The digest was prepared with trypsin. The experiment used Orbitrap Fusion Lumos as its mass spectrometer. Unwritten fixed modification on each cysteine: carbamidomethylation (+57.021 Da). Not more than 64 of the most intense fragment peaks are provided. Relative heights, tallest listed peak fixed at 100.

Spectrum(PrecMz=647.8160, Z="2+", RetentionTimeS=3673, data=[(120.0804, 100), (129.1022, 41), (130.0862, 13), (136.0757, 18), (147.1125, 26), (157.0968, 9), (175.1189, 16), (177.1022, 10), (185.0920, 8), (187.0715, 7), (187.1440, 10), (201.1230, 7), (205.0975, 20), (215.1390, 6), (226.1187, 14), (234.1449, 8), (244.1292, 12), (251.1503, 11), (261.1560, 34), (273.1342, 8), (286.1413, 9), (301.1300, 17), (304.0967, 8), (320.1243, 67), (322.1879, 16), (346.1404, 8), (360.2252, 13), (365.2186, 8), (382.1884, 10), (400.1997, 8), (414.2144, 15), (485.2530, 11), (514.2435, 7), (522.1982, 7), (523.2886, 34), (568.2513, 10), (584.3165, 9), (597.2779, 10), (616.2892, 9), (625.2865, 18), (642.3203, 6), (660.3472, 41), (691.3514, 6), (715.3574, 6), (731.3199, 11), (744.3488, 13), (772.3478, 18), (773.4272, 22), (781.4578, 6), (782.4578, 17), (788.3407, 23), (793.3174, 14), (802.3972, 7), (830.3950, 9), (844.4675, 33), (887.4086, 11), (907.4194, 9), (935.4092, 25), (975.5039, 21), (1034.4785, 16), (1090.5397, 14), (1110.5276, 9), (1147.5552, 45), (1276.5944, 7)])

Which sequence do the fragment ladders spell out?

The precursor is at m/z 647.8160, its charge is 2+, and its neutral mass is 1293.617 Da.

Start at 19.018 (water plus a proton) and follow the y series from the C-terminus:
y1 147.1125: +128.0947 = K
y2 261.1560: +114.0435 = N
y3 360.2252: +99.0692 = V
y4 523.2886: +163.0634 = Y
y5 660.3472: +137.0586 = H
y6 773.4272: +113.0800 = L/I
y7 844.4675: +71.0403 = A
y8 975.5039: +131.0364 = M
y9 1090.5397: +115.0358 = D
y10 1147.5552: +57.0155 = G
MH+ - last y ion: 147.07 = F

b ladder (N-terminus first), start = proton (1.007):
b2 205.0975: +204.0902 = perhaps F + G (order unknown)
b3 320.1243: +115.0268 = D
b5 522.1982: +202.0739 = perhaps A + M, or D + S (order unknown)
b7 772.3478: +250.1496 = perhaps H + L/I (order unknown)
b8 935.4092: +163.0614 = Y
b9 1034.4785: +99.0693 = V
Mass difference, last b ion to MH+ minus H2O: 242.14 = perhaps E + L/I, or K + N (order unknown)

Peptide matched to the spectrum: FGDMALHYVNK, computed mass 1293.618 Da. The mass differences alone cannot distinguish L from I.

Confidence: very strong
Labelled peaks:
m/z 147.11: y1
m/z 261.16: y2
m/z 360.23: y3
m/z 523.29: y4
m/z 660.35: y5
m/z 773.43: y6
m/z 844.47: y7
m/z 975.50: y8
m/z 1090.54: y9
m/z 1147.56: y10
m/z 205.10: b2
m/z 320.12: b3
m/z 522.20: b5
m/z 772.35: b7
m/z 935.41: b8
m/z 1034.48: b9
m/z 129.10: y1-H2O
m/z 130.09: y1-NH3
m/z 244.13: y2-NH3
m/z 177.10: a2
m/z 744.35: a7
m/z 907.42: a8
m/z 251.15: LH internal
m/z 273.13: HY-CO internal
m/z 301.13: HY internal
m/z 304.10: GDM internal
m/z 322.19: ALH internal
m/z 400.20: HYV internal
m/z 414.21: LHY internal
m/z 485.25: ALHY internal
m/z 514.24: HYVN internal
m/z 120.08: immonium F
m/z 136.08: immonium Y